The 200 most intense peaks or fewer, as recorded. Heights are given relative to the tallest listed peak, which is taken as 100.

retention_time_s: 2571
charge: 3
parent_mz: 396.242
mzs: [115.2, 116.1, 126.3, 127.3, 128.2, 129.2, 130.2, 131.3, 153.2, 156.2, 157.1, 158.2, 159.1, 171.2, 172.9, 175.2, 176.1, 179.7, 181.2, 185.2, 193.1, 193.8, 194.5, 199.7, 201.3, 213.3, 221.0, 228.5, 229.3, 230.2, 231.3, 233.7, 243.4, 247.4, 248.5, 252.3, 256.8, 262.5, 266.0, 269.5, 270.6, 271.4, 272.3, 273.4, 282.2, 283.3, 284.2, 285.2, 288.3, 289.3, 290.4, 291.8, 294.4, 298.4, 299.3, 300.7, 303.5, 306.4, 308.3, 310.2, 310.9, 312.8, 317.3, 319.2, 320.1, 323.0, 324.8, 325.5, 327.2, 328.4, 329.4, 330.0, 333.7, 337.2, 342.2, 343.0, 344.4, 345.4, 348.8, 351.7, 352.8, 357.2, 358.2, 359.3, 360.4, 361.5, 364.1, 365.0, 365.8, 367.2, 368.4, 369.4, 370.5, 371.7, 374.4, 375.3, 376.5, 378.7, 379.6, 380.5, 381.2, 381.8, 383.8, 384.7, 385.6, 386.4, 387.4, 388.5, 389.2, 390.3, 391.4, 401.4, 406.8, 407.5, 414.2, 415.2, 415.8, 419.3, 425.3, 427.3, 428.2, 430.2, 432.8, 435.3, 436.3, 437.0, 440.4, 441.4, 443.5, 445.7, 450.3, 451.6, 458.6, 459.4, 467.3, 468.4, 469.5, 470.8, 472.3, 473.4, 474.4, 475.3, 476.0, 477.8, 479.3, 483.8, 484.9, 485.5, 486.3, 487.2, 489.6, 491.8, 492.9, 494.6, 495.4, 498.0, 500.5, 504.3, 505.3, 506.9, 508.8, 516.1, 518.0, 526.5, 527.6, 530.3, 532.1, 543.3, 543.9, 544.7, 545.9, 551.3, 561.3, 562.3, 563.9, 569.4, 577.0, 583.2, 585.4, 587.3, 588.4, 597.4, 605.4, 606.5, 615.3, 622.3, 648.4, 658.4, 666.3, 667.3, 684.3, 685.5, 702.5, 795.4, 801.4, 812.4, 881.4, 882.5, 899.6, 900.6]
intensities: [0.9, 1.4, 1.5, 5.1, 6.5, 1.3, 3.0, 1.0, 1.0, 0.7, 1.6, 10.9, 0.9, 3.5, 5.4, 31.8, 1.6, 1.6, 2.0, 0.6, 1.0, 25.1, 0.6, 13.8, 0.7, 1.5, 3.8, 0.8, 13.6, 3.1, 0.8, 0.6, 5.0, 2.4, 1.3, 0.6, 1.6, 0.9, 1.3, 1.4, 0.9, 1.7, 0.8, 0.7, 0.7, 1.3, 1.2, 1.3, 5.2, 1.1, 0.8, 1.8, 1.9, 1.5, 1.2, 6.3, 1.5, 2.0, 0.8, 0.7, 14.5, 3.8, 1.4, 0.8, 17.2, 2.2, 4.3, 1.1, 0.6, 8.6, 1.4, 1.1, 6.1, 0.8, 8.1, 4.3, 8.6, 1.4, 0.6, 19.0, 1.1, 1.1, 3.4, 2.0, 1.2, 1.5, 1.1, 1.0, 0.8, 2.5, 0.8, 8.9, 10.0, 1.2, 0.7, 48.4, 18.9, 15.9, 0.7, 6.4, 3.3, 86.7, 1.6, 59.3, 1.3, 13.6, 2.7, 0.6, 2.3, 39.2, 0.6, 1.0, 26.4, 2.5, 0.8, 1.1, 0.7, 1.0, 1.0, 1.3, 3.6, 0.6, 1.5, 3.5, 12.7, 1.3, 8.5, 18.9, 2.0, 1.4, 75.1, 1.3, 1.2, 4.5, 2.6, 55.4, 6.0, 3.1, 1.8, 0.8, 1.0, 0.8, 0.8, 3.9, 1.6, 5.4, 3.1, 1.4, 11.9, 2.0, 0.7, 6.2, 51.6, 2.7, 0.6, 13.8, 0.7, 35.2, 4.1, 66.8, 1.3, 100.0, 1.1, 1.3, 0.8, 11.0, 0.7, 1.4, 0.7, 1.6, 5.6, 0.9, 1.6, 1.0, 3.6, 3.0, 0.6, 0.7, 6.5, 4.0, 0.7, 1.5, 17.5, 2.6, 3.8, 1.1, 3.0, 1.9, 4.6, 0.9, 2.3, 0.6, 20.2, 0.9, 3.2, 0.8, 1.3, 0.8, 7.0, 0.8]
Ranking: {"[TMT6plex]-RVPTESIR": "99%"}
Formula: C48[13C]4H92N15[15N]O15; Calculated mass: 1185.7033 Da; Explained intensity: 43%; Bonds covered: 7 of 7; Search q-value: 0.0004; Organism: Paratrimastix pyriformis; Precursor neutral mass: 1185.704 Da; Order not shown by the fragments: none
Fragment annotation:
| m/z | ion |
|---|---|
| 450.3 | b6^2 |
| 506.9 | b7^2 |
| 468.4 | b2-NH3 |
| 375.3 | y3 |
| 390.3 | p-H2O^3 |
| 504.3 | y4 |
| 175.2 | y1 |
| 406.8 | b5^2 |
| 193.8 | b1^2 |
| 702.5 | y6 |
| 351.7 | y6^2 |
| 441.4 | b6-H2O^2 |
| 605.4 | y5 |
| 498.0 | b7-H2O^2 |
| 386.4 | b1 |
| 486.3 | y4-H2O |
| 158.2 | y1-NH3 |
| 342.2 | b4^2 |
| 899.6 | b6 |
| 469.5 | b2-NH3 iso1 |
| 288.3 | y2 |
| 505.3 | y4 iso1 |
| 801.4 | y7 |
| 387.4 | b1 iso1 |
| 606.5 | y5 iso1 |
| 487.2 | y4-H2O iso1 |
| 900.6 | b6 iso1 |

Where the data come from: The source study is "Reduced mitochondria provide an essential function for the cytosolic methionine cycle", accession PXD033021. Sample: Paratrimastix pyriformis. The sample: material: cells; tmt channels: differential centrifugation subcellular fractions (LOPIT). The proteins were cleaved with trypsin. Note that the data were acquired on Orbitrap Fusion with CID fragmentation. Expect fragment mass errors of up to 0.5 m/z.